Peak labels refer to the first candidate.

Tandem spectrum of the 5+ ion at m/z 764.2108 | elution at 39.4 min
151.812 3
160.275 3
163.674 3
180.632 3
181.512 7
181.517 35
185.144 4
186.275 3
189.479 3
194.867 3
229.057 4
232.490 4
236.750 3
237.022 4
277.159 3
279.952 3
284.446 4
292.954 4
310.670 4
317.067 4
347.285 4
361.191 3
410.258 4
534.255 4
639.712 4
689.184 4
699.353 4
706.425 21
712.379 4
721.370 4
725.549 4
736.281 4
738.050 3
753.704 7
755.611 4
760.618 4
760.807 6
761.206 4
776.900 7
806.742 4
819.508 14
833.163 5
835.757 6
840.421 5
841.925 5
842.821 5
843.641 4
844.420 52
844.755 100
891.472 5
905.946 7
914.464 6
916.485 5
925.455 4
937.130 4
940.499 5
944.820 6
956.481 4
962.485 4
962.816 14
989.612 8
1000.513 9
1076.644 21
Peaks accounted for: y8²⁺ 410.258, y7 706.425, b12²⁺ 712.379, prec-NH3⁵⁺ 760.807, b13²⁺ 776.900, y8 819.508, b23³⁺ 844.420, b23³⁺ iso1 844.755, b15²⁺ 905.946, b25³⁺ 914.464, b27³⁺ 962.485, y10 989.612, y11 1076.644
Proposed peptides:
1. RPTREEVVVEVEEEEPARPAGGNPLSGLLGGLFGKK	probable
PTMs: none | Chemical formula: C167H274N48O54 | Calculated mass: 3816.0170 Da | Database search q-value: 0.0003 | From protein: Uncharacterized protein (CHLRE_02g107150v5, A0A2K3E2Q4) | Residues the ladder does not order: R1-E12, P16-N23, P24-L25, G30-K36

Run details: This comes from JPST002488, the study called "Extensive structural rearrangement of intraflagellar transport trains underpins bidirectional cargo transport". Source organism: Chlamydomonas reinhardtii. Sample conditions: strain: CC-4422 (dhc1b-3, mt+); genotype: dhc1b-3 temperature-sensitive dynein-2 heavy chain mutant; material: cilia; treatment: 34 °C for 10 hours, in situ DSSO cross-linking; medium: Tris-acetate-phosphate (TAP); extract: DSSO cross-linked peptides, size exclusion chromatography fraction; fraction: SEC B2. enzyme=trypsin. Spectra from Orbitrap Eclipse.